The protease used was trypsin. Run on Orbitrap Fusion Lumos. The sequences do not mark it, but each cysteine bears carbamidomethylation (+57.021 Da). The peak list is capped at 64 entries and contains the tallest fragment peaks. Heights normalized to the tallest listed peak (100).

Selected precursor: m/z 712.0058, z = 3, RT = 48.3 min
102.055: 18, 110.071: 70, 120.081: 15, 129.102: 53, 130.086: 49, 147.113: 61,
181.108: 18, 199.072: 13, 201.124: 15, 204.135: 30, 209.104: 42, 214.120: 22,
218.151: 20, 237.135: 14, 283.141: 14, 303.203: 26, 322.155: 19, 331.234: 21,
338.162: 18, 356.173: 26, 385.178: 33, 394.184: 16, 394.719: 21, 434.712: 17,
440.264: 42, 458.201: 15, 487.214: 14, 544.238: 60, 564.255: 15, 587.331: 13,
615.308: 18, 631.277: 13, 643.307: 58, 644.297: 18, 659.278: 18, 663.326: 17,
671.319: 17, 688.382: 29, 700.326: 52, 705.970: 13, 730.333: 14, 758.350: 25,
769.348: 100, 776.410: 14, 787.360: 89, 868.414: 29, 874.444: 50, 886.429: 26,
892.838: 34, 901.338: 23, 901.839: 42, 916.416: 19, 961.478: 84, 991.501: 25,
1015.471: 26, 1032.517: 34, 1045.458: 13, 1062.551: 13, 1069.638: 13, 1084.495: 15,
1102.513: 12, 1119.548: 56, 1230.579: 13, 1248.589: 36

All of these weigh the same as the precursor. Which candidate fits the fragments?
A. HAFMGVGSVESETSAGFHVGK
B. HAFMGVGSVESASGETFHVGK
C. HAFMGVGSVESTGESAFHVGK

Selected: B, HAFMGVGSVESASGETFHVGK. Compare the matched b and y ions: 21 for A, 24 for B and 22 for C.

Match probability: 0.99
Fragment assignments: y1 = 147.11 | y2 = 204.14 | y3 = 303.20 | y4 = 440.26 | y5 = 587.33 | y6 = 688.38 | y8 = 874.44 | y9 = 961.48 | y10 = 1032.52 | y11 = 1119.55 | y12 = 1248.59 | b2 = 209.10 | b3 = 356.17 | b4 = 487.21 | b5 = 544.24 | b6 = 643.31 | b6++ = 322.16 | b7 = 700.33 | b8 = 787.36 | b8++ = 394.18 | b9 = 886.43 | b10 = 1015.47 | b11 = 1102.51 | b18++ = 916.42 | y1-H2O = 129.10 | y1-NH3 = 130.09 | y12-H2O = 1230.58 | b3-H2O = 338.16 | b8-H2O = 769.35 | b8-H2O++ = 385.18 | b9-H2O = 868.41 | b9-H2O++ = 434.71 | b11-H2O = 1084.50 | a2 = 181.11 | a6 = 615.31 | int(GVG) = 214.12 | int(HV) = 237.14 | imm(E) = 102.06 | imm(H) = 110.07 | imm(F) = 120.08